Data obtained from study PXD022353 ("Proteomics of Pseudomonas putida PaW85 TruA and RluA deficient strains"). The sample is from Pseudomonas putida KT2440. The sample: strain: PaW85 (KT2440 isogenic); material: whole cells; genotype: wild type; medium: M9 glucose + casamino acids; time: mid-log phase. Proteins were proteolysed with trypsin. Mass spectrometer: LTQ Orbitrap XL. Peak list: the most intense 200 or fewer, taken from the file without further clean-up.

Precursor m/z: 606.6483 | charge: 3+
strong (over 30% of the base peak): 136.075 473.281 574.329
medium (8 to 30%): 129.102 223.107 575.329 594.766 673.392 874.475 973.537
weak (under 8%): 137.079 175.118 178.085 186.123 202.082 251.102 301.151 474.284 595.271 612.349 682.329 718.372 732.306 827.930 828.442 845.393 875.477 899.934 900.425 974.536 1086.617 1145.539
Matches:
- YSNVMHIVSNVTGQLR	99%
Modifications: none | Elemental formula: C78H128N24O24S | Calculated monoisotopic mass: 1816.9254 Da | Error: -1.3 ppm | Matched intensity: 86% | Backbone bonds with an ion: 10 of 15 | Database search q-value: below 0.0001 | Organism: Pseudomonas putida | Precursor neutral mass: 1816.923 Da | Residues whose order the peaks leave open: N3-M5, S9-N10, G13-L15
Fragment ions: 175.118 is y1, 473.281 is y4, 574.329 is y5, 673.392 is y6, 874.475 is y8, 973.537 is y9, 1086.617 is y10, 612.349 is y11++, 827.930 is y15++, 251.102 is b2, 732.306 is b6, 845.393 is b7, 1145.539 is b10, 223.107 is a2, 202.082 is internal SN, 301.151 is internal SNV, 136.075 is Imm-Y, 137.079 is Imm-Y iso1, 474.284 is y4 iso1, 575.329 is y5 iso1, 875.477 is y8 iso1, 974.536 is y9 iso1